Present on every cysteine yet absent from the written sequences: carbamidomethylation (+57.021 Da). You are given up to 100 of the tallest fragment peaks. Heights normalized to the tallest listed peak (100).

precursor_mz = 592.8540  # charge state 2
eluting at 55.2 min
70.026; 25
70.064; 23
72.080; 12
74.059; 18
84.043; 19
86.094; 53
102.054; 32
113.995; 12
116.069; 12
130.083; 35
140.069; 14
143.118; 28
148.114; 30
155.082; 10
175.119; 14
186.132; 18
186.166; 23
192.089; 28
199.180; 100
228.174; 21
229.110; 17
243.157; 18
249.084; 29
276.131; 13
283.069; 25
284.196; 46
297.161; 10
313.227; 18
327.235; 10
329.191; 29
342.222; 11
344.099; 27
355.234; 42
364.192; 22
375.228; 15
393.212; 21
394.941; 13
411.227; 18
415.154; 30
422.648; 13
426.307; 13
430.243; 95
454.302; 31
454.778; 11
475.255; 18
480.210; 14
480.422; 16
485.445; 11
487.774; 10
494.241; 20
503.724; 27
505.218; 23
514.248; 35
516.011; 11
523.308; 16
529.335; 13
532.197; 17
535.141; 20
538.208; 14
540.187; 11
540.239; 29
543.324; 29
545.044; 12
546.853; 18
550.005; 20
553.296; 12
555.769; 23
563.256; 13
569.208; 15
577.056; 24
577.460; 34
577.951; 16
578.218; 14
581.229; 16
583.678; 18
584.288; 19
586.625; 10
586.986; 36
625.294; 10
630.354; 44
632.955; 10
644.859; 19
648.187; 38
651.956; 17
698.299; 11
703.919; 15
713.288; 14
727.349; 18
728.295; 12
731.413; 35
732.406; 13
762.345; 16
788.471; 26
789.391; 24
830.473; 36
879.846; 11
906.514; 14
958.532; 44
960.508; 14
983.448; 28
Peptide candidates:
1. LIGAVTSITPGR: 0.99
Mods: none
Error: +0.8 ppm
Explained intensity: 26%
Bonds covered: 9 of 11
Protein's organism: Haloferax mediterranei
Residues the ladder does not order: P10-G11
Fragment matches: 70.064 immonium P, 72.080 immonium V, 74.059 immonium T, 175.119 y1, 199.180 a2, 284.196 b3, 329.191 y3, 355.234 b4, 426.307 a5, 430.243 y4, 454.302 b5, 543.324 y5, 630.354 y6, 830.473 y8, 958.532 y10

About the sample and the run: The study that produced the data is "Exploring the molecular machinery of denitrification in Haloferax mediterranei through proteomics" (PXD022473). Organism of origin: Haloferax mediterranei ATCC 33500. Membrane pellet solubilised with Triton X-100, enriched by DEAE-Sepharose then Q-Sepharose; TCA precipitation, reduction, alkylation, trypsin in-solution digestion, C18 desalting; Agilent 1290 LC with AdvanceBio peptide mapping column, 6550 QTOF, positive ESI, Auto MS/MS top 20. Experimental condition: strain: R-4 (ATCC 33500); material: membrane fraction (detergent micelles); genotype: wild type; treatment: anaerobic with 50 mM nitrate (denitrifying); time: 6 days anaerobic incubation; medium: 20% salt water with 0.5% yeast extract; extract: Triton X-100 solubilised membrane proteins; method: reversed-phase peptide LC, positive ESI QTOF, Auto MS/MS. Proteins were subjected to digestion with trypsin. The spectra were recorded with CID fragmentation.